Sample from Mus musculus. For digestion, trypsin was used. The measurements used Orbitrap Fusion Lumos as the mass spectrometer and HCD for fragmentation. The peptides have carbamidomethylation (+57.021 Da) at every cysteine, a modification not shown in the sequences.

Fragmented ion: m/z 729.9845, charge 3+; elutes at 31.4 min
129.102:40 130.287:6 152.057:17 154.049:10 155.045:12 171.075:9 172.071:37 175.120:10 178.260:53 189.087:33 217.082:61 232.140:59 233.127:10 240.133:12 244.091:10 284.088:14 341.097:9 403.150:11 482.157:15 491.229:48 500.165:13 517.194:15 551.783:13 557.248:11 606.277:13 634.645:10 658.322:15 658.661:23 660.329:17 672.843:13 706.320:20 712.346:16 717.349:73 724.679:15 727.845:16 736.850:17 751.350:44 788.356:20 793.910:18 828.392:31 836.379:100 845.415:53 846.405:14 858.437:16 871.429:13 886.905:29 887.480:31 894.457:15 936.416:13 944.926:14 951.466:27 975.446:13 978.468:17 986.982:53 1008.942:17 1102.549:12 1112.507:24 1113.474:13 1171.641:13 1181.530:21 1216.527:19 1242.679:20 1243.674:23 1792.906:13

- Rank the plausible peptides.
  GNEDTPYEAVHSHPYPCSK
Certainty: near certain

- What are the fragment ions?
  491.229: y4; 751.350: y6; 975.446: y8; 1112.507: y9; 606.277: y10++; 706.320: y12++; 836.379: y14++; 886.905: y15++; 1008.942: y17++; 172.071: b2; 517.194: b5; 129.102: y1-H2O; 155.045: b2-NH3; 284.088: b3-NH3; 500.165: b5-NH3
Likely also present: SEADAEKNLEEKQGAEIDGR [z=3] - 175.120: y1; 217.082: b2; 232.140: y2; 660.329: y6; 717.349: y7; 845.415: y8; 1102.549: y10; 1216.527: b11